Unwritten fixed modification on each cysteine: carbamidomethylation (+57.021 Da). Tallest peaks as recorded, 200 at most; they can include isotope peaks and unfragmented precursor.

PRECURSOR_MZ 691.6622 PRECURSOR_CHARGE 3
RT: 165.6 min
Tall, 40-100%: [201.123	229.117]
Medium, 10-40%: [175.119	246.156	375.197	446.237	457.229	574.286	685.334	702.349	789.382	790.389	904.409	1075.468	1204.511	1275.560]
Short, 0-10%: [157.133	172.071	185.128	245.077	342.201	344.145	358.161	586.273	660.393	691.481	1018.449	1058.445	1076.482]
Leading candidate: DILDEVLAEGNDSQQAEAR, probability 0.99
Elemental formula: C84H137N25O36
Mass error: -0.5 ppm
Intensity explained: 96%
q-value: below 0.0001
Source protein: Motility hub protein FimV (fimV, Q9HZA6)
Order taken from the database: D1-I2
Annotated peaks:
157.133,int(LA-CO)
172.071,int(GN)
175.119,y1
185.128,int(LA)
201.123,a2
229.117,b2
245.077,int(DE)
246.156,y2
342.201,b3
344.145,int(DEV)
358.161,int(LDE)
375.197,y3
446.237,y4
457.229,b4
574.286,y5
586.273,b5
685.334,b6
702.349,y6
789.382,y7
790.389,y7 13C
904.409,y8
1018.449,y9
1058.445,y10-NH3
1075.468,y10
1204.511,y11
1275.560,y12

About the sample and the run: The sample under study is from Pseudomonas aeruginosa PAO1. Sample conditions: material: cells; medium: M9 minimal medium; time: 16 h (mid-log phase). Digestion of the proteins employed trypsin. Source instrument: Q Exactive.